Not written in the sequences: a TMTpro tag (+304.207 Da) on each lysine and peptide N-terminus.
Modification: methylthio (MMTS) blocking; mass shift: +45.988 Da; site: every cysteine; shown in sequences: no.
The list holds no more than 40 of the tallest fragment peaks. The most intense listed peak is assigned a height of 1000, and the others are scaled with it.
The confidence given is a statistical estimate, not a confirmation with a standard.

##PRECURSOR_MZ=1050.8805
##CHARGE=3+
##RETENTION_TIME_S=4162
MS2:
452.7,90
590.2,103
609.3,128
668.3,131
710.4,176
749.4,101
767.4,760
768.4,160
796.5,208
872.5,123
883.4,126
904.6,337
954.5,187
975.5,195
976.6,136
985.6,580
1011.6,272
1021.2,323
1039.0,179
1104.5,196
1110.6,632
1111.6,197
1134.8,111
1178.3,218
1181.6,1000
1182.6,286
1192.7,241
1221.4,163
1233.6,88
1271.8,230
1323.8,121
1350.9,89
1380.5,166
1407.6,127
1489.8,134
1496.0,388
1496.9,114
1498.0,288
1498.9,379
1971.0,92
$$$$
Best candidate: SLYQSAGVAPESFEYIEAHGTGTK - 0.99
Molecular formula: C129[13C]14H218N30[15N]4O45
Calculated monoisotopic mass: 3149.6166 Da
Share of listed intensity explained: 82%
Backbone bonds with an ion: 17 of 23
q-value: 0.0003
Neutral mass: 3149.620 Da
Order not fixed by the main ion series: P10-E11, S12-I16, G22-T23
Annotated peaks:
  609.3 y3
  710.4 y4
  767.4 y5
  904.6 y6
  452.7 y6²⁺
  975.5 y7
  1104.5 y8
  872.5 y13²⁺
  985.6 y15²⁺
  1021.2 y16²⁺
  1134.8 y19²⁺
  1178.3 y20²⁺
  1323.8 y22²⁺
  1380.5 y23²⁺
  668.3 b3
  796.5 b4
  883.4 b5
  954.5 b6
  1011.6 b7
  1110.6 b8
  1181.6 b9
  1407.6 b11
  1192.7 b19²⁺
  1221.4 b20²⁺
  1271.8 b21²⁺
  1350.9 b23²⁺
  749.4 y5-H2O
  1233.6 y21-NH3²⁺ or y21-H2O²⁺
  768.4 y5 13C
  976.6 y7 13C
  1111.6 b8 13C
  1182.6 b9 13C

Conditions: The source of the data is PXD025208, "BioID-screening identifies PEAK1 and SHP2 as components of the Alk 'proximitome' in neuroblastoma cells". The sample under study is from Homo sapiens. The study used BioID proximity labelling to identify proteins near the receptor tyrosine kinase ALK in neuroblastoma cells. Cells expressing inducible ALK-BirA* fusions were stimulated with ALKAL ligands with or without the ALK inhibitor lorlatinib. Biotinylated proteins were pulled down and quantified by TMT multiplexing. Sample details: strain: neuroblastoma cell line expressing inducible ALK-BirA*; material: cells; extract: streptavidin pull-down of biotinylated proteins. Proteolysis: trypsin. Mass spectrometer: Orbitrap Fusion Lumos. Fragmentation method: CID. MS2 resolution: low (0.5 m/z tolerance).